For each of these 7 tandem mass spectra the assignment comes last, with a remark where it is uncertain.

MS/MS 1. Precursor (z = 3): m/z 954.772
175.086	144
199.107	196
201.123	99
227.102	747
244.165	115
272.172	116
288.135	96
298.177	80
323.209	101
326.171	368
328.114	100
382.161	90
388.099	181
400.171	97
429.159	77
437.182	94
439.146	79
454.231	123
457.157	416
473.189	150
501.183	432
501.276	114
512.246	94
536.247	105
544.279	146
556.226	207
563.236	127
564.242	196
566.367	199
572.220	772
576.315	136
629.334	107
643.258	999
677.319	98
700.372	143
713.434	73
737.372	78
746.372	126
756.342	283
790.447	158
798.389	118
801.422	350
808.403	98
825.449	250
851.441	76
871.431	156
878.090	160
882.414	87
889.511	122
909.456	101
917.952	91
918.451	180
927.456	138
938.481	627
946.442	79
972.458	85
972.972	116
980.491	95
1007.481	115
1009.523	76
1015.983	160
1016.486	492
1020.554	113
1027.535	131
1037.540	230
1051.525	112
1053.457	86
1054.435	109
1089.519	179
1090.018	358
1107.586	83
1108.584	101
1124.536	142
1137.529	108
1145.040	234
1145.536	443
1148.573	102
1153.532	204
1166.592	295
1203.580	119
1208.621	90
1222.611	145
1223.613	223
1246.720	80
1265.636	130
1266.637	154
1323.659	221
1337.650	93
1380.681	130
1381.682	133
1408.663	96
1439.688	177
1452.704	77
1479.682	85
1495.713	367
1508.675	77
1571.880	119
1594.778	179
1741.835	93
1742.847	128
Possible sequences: unassigned

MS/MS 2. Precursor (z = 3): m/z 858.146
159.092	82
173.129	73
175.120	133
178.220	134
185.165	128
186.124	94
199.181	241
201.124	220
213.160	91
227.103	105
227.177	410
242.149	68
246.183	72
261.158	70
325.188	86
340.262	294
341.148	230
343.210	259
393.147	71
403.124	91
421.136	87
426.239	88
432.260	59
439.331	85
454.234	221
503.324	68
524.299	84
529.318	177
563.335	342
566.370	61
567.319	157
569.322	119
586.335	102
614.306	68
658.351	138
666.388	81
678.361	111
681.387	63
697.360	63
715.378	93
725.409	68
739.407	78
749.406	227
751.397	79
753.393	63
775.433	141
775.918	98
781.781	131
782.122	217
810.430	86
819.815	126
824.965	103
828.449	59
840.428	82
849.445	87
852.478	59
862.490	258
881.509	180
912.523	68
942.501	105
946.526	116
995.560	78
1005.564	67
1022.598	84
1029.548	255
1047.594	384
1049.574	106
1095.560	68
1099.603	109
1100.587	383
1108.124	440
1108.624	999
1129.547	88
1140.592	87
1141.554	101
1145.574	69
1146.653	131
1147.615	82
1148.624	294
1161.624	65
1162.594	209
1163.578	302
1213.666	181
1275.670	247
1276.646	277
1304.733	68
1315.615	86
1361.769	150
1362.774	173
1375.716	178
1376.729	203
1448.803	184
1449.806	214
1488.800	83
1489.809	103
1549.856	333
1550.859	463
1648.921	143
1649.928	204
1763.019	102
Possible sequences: no peptide assigned

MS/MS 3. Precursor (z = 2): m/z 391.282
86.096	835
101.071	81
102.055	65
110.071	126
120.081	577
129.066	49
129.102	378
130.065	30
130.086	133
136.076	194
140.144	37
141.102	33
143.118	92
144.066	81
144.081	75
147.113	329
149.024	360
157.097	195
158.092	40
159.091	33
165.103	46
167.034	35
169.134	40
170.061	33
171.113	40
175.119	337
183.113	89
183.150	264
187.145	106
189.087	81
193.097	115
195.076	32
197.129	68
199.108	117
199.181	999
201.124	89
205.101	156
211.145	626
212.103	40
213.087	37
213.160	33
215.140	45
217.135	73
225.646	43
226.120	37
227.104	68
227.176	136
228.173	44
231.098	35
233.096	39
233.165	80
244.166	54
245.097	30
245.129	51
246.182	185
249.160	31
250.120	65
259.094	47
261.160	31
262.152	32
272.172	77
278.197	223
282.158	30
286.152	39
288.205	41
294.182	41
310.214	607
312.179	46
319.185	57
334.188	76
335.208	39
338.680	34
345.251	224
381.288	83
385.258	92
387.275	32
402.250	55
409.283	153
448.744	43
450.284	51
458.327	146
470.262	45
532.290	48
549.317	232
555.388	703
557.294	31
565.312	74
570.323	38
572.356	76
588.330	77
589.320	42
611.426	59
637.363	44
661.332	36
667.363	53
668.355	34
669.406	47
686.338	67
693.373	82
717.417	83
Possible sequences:
  IIPLVVK - 70%
Assigned peaks: imm. L/I 86.096, y1-H2O 129.102, y1-NH3 130.086, y1 147.113, a2 199.181, b2 227.176, y2-H2O 228.173, y2 246.182, y5^2 278.197, internal PLV 310.214, y3 345.251, internal PLVV 409.283, y5 555.388

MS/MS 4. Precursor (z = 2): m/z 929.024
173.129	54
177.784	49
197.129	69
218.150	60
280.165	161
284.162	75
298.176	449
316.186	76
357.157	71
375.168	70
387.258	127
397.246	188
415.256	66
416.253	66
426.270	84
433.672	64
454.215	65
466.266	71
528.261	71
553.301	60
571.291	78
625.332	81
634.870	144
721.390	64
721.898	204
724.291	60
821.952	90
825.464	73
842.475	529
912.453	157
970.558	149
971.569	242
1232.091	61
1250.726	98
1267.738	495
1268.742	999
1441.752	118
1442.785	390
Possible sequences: no peptide assigned

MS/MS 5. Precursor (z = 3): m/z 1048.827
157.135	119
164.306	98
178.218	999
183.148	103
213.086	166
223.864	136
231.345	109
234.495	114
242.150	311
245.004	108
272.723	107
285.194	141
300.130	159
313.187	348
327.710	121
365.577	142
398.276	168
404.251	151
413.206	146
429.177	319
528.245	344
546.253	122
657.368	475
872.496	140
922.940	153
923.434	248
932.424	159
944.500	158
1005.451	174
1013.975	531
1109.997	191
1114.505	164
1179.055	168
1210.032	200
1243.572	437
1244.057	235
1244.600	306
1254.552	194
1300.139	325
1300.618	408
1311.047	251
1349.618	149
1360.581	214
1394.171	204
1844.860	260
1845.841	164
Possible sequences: no confident match

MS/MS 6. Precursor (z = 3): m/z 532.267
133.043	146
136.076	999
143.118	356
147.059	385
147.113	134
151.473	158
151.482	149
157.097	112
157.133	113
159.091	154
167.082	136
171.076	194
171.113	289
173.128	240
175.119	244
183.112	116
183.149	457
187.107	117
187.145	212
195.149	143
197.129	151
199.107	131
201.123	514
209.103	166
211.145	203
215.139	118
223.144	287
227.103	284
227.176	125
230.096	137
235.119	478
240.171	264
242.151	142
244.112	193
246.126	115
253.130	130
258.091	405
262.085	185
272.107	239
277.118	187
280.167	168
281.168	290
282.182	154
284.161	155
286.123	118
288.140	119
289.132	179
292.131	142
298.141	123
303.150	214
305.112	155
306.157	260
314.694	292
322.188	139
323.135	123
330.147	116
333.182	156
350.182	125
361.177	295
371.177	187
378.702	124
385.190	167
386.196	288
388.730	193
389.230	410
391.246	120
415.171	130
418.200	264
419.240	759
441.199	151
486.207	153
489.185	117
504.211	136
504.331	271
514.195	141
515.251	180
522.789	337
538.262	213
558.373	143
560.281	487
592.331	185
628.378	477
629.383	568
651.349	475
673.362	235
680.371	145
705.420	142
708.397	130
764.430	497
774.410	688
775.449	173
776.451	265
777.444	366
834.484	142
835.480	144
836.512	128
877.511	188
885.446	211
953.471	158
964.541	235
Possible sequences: unknown

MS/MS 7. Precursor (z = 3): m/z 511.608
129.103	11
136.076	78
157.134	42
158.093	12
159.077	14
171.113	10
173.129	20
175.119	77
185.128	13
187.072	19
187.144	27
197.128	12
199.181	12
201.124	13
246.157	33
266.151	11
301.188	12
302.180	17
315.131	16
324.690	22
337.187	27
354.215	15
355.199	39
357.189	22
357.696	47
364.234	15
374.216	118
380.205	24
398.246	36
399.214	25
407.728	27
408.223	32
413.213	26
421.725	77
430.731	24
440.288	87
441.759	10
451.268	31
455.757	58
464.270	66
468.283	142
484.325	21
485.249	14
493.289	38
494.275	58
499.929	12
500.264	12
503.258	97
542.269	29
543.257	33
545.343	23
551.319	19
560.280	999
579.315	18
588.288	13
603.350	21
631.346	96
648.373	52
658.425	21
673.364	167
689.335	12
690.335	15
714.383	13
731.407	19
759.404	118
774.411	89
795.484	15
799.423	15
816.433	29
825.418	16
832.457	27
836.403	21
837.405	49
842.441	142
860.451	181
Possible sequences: no confident match

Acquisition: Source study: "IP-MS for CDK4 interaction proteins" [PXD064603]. Sample: Homo sapiens. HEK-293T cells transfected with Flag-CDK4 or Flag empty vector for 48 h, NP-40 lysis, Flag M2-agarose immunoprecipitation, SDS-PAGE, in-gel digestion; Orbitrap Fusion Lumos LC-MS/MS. Sample conditions: strain: HEK-293T; material: cells; genotype: Flag-CDK4 overexpression; treatment: anti-Flag immunoprecipitation; time: 48 h after transfection; extract: Flag M2-agarose pull-down, SDS-PAGE. Proteolysis was carried out with trypsin. Recorded with HCD fragmentation (instrument: Orbitrap Fusion Lumos).